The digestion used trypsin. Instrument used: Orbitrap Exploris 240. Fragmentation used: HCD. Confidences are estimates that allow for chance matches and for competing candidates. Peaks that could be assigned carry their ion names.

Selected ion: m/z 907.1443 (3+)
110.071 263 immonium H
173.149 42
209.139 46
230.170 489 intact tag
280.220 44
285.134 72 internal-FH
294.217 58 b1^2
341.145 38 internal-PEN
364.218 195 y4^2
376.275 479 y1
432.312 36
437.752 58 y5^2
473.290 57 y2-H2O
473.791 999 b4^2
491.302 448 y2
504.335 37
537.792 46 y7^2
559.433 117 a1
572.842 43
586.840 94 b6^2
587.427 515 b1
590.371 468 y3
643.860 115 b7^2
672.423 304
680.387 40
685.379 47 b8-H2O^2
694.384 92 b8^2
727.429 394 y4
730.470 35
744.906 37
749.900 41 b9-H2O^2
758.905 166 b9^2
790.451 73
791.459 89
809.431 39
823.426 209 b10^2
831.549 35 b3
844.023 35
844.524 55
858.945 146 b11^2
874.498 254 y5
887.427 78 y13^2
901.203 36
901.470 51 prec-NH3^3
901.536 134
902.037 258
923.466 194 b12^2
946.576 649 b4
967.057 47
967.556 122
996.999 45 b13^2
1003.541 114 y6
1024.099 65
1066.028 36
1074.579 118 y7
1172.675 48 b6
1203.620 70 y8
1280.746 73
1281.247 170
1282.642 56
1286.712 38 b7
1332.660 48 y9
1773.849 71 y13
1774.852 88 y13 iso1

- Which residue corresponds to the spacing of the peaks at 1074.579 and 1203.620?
  A gap of 129.041 fits glutamate (E), residue mass 129.043.

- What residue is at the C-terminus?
  Lysine (K)

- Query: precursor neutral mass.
  2718.411 Da, from (m/z − 1.00728) × 3.

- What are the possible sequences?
  (+229.16)-K(+229.16)PFDPENTEEAEFHVDK(+229.16)
Confidence in the match: firm
Not ruled out: none

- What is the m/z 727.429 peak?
  Identity of m/z 727.429: y4 - the last 4 residues (HVDK), charge 1+.

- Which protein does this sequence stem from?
  Alpha-1-antitrypsin 1-2 (Serpina1b, P22599), residues 214 to 230.

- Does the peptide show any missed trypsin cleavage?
  The peptide contains none.

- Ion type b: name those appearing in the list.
  b1, b3, b4, b6, b7, b8, b9, b10, b11, b12 and b13.